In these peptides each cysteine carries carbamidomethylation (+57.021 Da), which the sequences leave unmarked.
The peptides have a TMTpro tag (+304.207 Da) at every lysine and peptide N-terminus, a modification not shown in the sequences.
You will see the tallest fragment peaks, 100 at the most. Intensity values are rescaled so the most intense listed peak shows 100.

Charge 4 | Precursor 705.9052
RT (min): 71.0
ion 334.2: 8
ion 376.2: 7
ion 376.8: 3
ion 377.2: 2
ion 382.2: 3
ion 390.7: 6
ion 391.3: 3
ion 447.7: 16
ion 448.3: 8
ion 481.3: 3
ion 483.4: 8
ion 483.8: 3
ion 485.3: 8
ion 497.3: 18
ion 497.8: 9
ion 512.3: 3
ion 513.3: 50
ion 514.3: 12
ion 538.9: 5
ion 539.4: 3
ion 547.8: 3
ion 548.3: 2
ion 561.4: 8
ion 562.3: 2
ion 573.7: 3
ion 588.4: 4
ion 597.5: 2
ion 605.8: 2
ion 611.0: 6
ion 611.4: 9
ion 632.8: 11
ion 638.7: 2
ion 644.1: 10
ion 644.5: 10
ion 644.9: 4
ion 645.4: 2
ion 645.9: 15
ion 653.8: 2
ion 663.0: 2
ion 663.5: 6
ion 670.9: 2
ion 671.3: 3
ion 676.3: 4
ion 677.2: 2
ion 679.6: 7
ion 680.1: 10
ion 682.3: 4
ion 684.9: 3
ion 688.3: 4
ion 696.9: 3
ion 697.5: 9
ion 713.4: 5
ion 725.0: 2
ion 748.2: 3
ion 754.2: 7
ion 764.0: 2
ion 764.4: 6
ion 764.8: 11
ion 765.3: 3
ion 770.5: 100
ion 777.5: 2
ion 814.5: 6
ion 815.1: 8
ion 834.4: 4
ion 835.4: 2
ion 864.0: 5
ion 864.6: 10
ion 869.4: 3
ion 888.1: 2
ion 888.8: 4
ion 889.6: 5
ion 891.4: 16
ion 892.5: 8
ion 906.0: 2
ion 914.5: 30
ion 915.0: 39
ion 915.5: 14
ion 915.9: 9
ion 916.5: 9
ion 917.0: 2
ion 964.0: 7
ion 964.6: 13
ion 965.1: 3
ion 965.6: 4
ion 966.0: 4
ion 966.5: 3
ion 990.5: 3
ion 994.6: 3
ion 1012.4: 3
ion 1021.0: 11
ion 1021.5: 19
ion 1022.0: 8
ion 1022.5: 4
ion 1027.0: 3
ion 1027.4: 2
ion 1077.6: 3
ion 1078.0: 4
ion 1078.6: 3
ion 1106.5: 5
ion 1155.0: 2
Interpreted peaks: y5 at 561.4 | y6 at 676.3 | y7 at 777.5 | y8 at 834.4 | y9 at 891.4 | y10 at 990.5 | y18^2 at 915.0 | y20^2 at 1021.5 | y23^3 at 770.5 | b1 at 376.2 | b2 at 513.3 | b6^2 at 447.7 | b7^2 at 497.3 | b16^3 at 644.1 | a2 at 485.3 | b2 M+1 at 514.3 | y5 M+1 at 562.3 | y6 M+1 at 677.2 | y8 M+1 at 835.4 | y9 M+1 at 892.5
Assignment: AHPGLNVTVVRPATLVGGTDTALTR (prob. 99%)
Mods: only the fixed ones | Mass error: -0.9 ppm | Share of listed intensity explained: 44% | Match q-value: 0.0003 | Source protein: Putative membrane protein (KY5_5321, A0A291QF50) | Position in protein: 152-176 | Taxon: Streptomyces formicae | Observed mass: 2819.592 Da

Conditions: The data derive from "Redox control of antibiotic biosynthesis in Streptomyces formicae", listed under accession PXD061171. The sample is from Streptomyces formicae. Digestion protease: trypsin. Which instrument and fragmentation? Orbitrap Eclipse and CID. Fragments were measured at unit resolution, so match them within 0.5 m/z.